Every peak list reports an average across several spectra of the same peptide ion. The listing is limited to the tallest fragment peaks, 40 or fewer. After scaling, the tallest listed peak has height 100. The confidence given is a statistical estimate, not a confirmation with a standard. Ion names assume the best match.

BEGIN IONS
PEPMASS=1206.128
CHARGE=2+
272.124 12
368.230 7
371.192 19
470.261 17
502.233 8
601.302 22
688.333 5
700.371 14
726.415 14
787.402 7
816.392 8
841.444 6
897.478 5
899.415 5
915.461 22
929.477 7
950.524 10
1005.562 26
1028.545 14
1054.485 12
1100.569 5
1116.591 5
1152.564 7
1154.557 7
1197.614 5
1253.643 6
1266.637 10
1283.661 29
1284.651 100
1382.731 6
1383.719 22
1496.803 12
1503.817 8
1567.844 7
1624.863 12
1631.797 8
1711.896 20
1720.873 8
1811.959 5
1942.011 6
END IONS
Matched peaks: y3 +HVL (368.230); y7 (726.415); y8 +N[+0.9840] (841.444); y11 +GTT (1100.569); y13 +PS (1284.651); y14 +V (1383.719); y15 +L (1496.803); y16 +A (1567.844); y17 +G (1624.863); y18 +S (1711.896); y20 +MV (1942.011); b3 +GDV (272.124); b4 +V (371.192); b5 +V (470.261); b6 +M (601.302); b7 +V (700.371); b8 +S (787.402); b10 +GA (915.461); b11 +L (1028.545); y13-H2O (1266.637); parent-NH3^2 (1197.614)
Sequence: GDVVVMVSGALVPSGTTN[+0.9840]TASVHVL [0.99]
Explained intensity: 67%
From protein: Pyruvate kinase I (pykF, P0AD61)
Position in protein: 446-470
Protein's organism: Escherichia coli
Order not shown by the fragments: G1-V3, P13-S14, G15-T17, T19-V22, H23-L25

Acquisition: Material from Escherichia coli was analysed. Fragmentation was carried out by HCD.